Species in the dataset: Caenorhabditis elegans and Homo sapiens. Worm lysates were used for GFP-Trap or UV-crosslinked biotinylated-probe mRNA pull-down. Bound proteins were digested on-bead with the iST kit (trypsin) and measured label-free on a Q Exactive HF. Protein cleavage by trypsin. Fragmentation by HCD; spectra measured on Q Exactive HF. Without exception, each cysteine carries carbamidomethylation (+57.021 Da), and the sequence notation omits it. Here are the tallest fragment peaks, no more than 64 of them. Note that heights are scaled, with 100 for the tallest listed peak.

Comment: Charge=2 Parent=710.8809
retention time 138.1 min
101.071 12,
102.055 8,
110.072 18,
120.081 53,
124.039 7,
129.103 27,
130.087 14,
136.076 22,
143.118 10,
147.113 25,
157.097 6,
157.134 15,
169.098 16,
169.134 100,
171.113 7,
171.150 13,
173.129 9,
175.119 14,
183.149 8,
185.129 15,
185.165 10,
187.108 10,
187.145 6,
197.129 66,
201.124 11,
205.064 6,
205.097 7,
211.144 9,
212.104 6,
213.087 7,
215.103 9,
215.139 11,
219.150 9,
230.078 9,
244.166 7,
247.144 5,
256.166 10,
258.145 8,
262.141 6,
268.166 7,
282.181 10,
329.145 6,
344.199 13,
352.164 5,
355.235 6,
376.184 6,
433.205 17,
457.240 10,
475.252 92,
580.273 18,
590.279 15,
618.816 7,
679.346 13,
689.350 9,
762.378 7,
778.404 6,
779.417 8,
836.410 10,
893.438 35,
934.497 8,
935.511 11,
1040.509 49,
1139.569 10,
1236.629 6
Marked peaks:
147.113: y1
475.252: y5
590.279: y6
689.350: y7
836.410: y8
893.438: y9
1040.509: y10
1139.569: y11
1236.629: y12
618.816: y12(2+)
185.129: b2
282.181: b3
129.103: y1-H2O
130.087: y1-NH3
457.240: y5-H2O
157.134: a2
268.166: int(APV)
329.145: int(PSGS)
344.199: int(PVF)
352.164: int(FGF)
120.081: imm. F
Rank 1: IAPVFGFVDPSGSK (near certain, 99%)
Modifications: none
Formula: C67H101N15O19
Theoretical neutral mass: 1419.7398 Da
Cleavages seen: 9 of 13
Apparently also in the isolation window: GM[+15.9949]AM[+15.9949]NLDVDNVGVVVFGNDK (3+, m/z 709.34): b2 205.064, y2 262.141, y3 376.184, y4 433.205, y5 580.273, y6 679.346, y9 934.497